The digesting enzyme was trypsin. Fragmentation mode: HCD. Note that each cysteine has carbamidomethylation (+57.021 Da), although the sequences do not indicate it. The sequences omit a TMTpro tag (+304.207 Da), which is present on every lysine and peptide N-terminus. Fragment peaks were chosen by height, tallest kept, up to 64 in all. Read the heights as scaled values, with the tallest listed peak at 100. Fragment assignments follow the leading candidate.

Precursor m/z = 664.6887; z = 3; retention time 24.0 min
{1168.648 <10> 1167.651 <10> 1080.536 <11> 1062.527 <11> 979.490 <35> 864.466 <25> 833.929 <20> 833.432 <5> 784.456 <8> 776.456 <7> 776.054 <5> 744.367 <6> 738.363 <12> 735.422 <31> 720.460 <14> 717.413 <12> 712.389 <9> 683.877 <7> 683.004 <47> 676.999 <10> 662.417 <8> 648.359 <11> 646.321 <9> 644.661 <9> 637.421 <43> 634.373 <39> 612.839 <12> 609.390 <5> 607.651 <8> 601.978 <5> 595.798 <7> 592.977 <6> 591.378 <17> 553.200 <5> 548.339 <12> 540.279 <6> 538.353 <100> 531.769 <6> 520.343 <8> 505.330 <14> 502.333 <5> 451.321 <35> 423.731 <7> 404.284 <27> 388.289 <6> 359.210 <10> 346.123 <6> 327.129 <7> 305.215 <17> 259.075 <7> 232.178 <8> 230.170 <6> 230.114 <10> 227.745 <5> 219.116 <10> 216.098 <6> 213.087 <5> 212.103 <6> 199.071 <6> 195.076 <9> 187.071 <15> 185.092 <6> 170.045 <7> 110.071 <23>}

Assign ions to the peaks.
mz,ion
212.103,int TQ-18
230.114,int TQ
305.215,whole tag
346.123,int TED
404.284,b1
451.321,y1
505.330,b2
520.343,y2-18
538.353,y2
634.373,b3
637.421,y3
717.413,b4-18
720.460,y4-64
735.422,b4
744.367,y10^2
784.456,y4
864.466,b5
979.490,b6
1062.527,b7-18
1080.536,b7

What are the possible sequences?
VTETEDTQM(ox)VSK
Match probability: 99%

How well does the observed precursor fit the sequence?
Error in ppm: +3.2 (calculated m/z 664.6865).